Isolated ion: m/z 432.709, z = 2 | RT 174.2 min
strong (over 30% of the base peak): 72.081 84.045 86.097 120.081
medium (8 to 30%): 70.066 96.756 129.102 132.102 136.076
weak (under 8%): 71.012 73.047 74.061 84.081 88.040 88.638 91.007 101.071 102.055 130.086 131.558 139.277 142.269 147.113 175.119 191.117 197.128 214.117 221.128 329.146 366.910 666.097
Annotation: 72.081 = imm. V, 84.045 = imm. E-H2O, 86.097 = imm. L/I, 88.040 = imm. D, 101.071 = imm. Q, 102.055 = imm. E, 120.081 = imm. F, 132.102 = y_1, 214.117 = b_2, 329.146 = b_3
Best hit: VNDFEQL 45%
Measured neutral mass: 863.403 Da

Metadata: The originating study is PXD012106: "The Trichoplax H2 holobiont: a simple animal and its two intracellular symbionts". The sample originates from Trichoplax sp. H2. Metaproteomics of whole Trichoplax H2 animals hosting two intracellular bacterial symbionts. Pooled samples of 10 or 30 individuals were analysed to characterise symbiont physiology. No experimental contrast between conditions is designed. Experimental condition: material: whole animals. The protease here was trypsin. Measured on Q Exactive (HCD).